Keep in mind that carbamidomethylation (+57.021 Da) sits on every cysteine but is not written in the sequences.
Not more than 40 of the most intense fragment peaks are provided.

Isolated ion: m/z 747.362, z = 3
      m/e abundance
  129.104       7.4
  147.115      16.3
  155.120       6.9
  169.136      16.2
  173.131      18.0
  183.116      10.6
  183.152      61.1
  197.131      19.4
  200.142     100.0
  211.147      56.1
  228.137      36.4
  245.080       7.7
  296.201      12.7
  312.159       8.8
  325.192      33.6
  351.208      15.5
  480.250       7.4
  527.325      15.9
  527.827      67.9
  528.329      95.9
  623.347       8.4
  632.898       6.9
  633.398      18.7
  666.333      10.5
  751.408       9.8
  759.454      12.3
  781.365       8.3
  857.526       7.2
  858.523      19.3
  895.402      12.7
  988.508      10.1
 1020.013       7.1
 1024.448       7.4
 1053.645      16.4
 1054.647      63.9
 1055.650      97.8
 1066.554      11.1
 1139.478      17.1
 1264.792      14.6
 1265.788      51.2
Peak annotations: 147.115 y1, 351.208 y3, 480.250 y4, 666.333 y5, 781.365 y6, 895.402 y7, 1024.448 y8, 1139.478 y9, 988.508 b9, 129.104 y1-H2O
Likeliest peptide: YPIISIEDGLDENDWEGFK (probable)
Modified residues: none
Molecular formula: C102H146N22O35
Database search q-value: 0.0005
Protein: Enolase (eno, A0A2R7ZY60)
Position in protein: 281-299
Precursor neutral mass: 2239.064 Da

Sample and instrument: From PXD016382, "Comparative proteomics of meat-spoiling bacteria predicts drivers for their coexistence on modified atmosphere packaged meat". Sample conditions: material: bacterial cells; medium: meat simulation medium; time: exponential growth phase. The sample was digested using trypsin. Recorded with HCD fragmentation (instrument: Q Exactive HF-X).